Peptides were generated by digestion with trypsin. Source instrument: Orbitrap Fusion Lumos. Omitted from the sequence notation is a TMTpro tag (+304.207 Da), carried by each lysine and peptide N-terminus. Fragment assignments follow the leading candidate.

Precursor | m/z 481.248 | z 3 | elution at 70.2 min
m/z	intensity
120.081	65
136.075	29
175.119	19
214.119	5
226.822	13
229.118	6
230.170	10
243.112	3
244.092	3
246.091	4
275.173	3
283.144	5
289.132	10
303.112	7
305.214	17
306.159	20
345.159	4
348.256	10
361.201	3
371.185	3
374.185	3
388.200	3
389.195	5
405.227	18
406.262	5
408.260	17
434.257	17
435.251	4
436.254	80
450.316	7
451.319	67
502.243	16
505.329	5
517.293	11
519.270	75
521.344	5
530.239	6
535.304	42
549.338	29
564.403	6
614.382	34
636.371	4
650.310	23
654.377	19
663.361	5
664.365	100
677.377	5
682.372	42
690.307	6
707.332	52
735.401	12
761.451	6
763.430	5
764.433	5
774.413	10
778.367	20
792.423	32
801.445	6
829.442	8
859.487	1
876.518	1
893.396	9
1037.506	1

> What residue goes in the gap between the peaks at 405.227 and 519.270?
Observed difference: 114.043. Matching residue: asparagine (N). Residue mass: 114.043.

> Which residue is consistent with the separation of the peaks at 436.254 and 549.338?
Taking the difference yields 113.084, in agreement with leucine or isoleucine (L/I), residue mass 113.084.

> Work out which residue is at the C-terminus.
Arginine (R)

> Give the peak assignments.
- y1 +R, 175.119
- y2 +M, 306.159
- y3 +V, 405.227
- y4 +N, 519.270
- y5 +M, 650.310
- y6 +G, 707.332
- y7 +A, 778.367
- y8 +D, 893.396
- b1 +M, 436.254
- b2 +L, 549.338
- b3 +D, 664.365
- b4 +A, 735.401
- b5 +G, 792.423
- b7 +MN, 1037.506
- y2-NH3, 289.132
- y3-NH3, 388.200
- y4-NH3, 502.243
- y6-NH3, 690.307
- b5-H2O, 774.413
- a1, 408.260
- a2, 521.344
- a3, 636.371
- a5, 764.433
- internal NV, 214.119
- internal LD, 229.118
- internal DAG, 244.092
- internal MN, 246.091
- internal GMN, 303.112
- internal MNV, 345.159
- intact tag, 305.214

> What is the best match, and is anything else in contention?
{"MLDAGMNVMR": 0.99}

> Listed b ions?
b1, b2, b3, b4, b5 and b7.

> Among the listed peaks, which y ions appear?
y1, y2, y3, y4, y5, y6, y7 and y8.

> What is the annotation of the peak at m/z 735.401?
m/z 735.401 is labelled b4, which refers to the first 4 residues (MLDA), charge 1+.